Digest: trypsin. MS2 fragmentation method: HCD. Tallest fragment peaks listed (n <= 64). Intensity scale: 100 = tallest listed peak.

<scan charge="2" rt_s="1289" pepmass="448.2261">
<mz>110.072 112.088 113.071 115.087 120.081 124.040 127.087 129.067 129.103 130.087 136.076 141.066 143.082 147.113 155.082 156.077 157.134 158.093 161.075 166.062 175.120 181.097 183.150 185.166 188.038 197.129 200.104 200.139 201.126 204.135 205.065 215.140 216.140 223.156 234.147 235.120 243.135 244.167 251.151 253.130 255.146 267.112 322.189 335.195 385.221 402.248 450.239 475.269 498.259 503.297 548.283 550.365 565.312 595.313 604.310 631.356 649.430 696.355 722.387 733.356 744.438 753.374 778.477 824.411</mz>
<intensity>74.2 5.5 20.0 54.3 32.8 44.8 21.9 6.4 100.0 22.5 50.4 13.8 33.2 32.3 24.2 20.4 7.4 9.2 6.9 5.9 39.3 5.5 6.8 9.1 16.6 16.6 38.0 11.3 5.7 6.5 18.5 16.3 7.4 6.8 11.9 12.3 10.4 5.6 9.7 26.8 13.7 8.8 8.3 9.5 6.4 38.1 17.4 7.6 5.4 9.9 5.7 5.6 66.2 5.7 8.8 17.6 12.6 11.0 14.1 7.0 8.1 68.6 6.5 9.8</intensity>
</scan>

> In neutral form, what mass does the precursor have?
Take the m/z, subtract 1.00728, multiply what remains by 2, and you get 894.438 Da.

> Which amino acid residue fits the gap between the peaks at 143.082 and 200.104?
Measured gap 57.022 versus residue mass 57.021: a match to glycine (G).

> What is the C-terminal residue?
That is arginine (R).

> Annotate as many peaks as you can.
175.120 is y1+, 402.248 is y4+, 565.312 is y5+, 696.355 is y6+, 753.374 is y7+, 824.411 is y8+, 143.082 is b2+, 200.104 is b3+, 158.093 is y1-NH3+, 385.221 is y4-NH3+, 548.283 is y5-NH3+, 115.087 is a2+, 112.088 is Imm-R-NH3, 136.076 is Imm-Y

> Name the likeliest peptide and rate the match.
AAGMYGGLR
Assignment confidence: 99%

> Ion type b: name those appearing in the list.
b2 and b3.

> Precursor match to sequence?
By calculation the m/z is 448.2264, which means an error of -0.6 ppm.